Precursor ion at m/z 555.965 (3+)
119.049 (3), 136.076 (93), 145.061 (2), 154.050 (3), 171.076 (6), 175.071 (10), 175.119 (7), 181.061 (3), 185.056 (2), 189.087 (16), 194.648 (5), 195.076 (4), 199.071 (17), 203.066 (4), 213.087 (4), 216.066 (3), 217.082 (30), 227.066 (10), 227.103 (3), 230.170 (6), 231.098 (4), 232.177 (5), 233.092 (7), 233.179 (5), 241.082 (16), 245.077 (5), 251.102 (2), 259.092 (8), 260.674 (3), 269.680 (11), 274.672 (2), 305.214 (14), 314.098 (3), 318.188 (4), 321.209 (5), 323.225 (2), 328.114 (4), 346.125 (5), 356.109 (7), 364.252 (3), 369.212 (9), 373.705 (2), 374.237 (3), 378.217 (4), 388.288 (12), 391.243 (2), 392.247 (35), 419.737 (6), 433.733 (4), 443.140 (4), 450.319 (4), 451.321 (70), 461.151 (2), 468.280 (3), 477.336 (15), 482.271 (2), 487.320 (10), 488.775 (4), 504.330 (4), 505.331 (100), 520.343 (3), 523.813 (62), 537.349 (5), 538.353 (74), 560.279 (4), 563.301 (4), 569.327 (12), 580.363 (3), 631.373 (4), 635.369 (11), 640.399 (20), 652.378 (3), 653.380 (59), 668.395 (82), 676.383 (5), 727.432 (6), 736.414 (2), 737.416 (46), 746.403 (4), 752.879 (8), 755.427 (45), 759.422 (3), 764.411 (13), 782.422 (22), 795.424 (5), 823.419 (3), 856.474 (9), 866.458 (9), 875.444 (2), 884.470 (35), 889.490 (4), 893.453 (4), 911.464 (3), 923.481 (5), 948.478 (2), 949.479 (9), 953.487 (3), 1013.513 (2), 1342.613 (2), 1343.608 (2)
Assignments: y1 = 451.321 | y2 = 538.353 | y2²⁺ = 269.680 | y3 = 653.380 | y4 = 782.422 | y5 = 911.464 | b1 = 392.247 | b2 = 505.331 | b3 = 668.395 | b4 = 755.427 | b5 = 884.470 | b6 = 1013.513 | y2-H2O = 520.343 | y2-H2O²⁺ = 260.674 | y3-H2O = 635.369 | y3-H2O²⁺ = 318.188 | y4-H2O = 764.411 | y5-H2O = 893.453 | b2-H2O = 487.320 | b4-H2O = 737.416 | b5-H2O = 866.458 | a1 = 364.252 | a2 = 477.336 | a3 = 640.399 | a4 = 727.432 | a5 = 856.474 | DS-CO internal = 175.071 | DS-H2O internal = 185.056 | SE-CO internal = 189.087 | SE-H2O internal = 199.071 | DS internal = 203.066 | SE internal = 217.082 | ED-H2O internal = 227.066 | EE-CO internal = 231.098 | YS-H2O internal = 233.092 | EE-H2O internal = 241.082 | ED internal = 245.077 | YS internal = 251.102 | EE internal = 259.092 | SEE-H2O internal = 328.114 | SEE internal = 346.125 | SEED internal = 461.151 | imm Y = 136.076 | tag ion = 305.214
What it could be:
- [TMTpro]-SLYSEEDSK[TMTpro] (prob. 0.99)
Mods: a TMTpro tag on the N-terminus and a TMTpro tag on K9
Calculated monoisotopic mass: 1664.8754 Da
Bonds covered: 8 of 8
Protein match: Acetyl-CoA carboxylase 2 (Acacb, E9Q4Z2)
Position in protein: 1395-1403
Measured neutral mass: 1664.873 Da
Order taken from the database: none

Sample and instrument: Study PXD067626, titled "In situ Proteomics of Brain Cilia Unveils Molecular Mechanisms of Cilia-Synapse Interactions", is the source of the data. Biological source: Mus musculus. Sample details: extract: streptavidin-enriched biotinylated proteins; fraction: fraction 3. The enzyme used for digestion was trypsin. Which fragmentation method? HCD.